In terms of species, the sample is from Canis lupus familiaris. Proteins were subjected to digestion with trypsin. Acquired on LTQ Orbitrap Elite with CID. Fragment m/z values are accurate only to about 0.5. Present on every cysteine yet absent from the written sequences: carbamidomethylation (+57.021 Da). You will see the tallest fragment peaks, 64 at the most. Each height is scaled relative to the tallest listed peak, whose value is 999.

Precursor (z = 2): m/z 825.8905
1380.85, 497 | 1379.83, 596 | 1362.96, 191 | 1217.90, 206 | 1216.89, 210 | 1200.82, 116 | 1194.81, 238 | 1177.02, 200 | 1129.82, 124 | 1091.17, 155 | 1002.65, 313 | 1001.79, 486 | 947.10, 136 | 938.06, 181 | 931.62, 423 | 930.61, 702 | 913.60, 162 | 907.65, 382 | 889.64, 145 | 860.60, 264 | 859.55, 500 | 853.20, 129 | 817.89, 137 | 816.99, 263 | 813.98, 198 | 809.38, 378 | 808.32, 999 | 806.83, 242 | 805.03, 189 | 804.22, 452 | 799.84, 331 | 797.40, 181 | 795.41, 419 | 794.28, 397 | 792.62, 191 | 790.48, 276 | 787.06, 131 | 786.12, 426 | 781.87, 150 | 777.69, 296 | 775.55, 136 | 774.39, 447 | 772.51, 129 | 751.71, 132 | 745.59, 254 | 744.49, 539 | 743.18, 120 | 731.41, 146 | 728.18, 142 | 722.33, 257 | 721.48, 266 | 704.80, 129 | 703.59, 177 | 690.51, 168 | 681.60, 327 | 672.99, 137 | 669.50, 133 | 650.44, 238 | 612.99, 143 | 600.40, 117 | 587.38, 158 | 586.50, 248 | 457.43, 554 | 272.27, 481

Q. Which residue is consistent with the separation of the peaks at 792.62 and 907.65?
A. gap=115.03; residue=aspartate (D); residue mass=115.03

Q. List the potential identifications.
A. {"ATVYSQAADGTEGQPR": 0.99}

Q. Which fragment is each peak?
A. y9+ at 930.61; y13+ at 1379.83; y4+ at 457.43; y7+ at 744.49; y8+ at 859.55; y13+ 13C at 1380.85; y10+ at 1001.79; y2+ or b3+ at 272.27; y9+ 13C at 931.62; b9+ at 907.65; y10+ 13C at 1002.65; y15++ at 790.48; b7+ at 721.48; y8+ 13C at 860.60; prec-H2O++ at 816.99; y7+ 13C at 745.59; y5+ at 586.50; b6+ at 650.44; b12+ at 1194.81; b8+ at 792.62; b7-H2O+ at 703.59; y13++ at 690.51; y9-NH3+ at 913.60; b9-H2O+ at 889.64; y6-H2O+ at 669.50; y11+ at 1129.82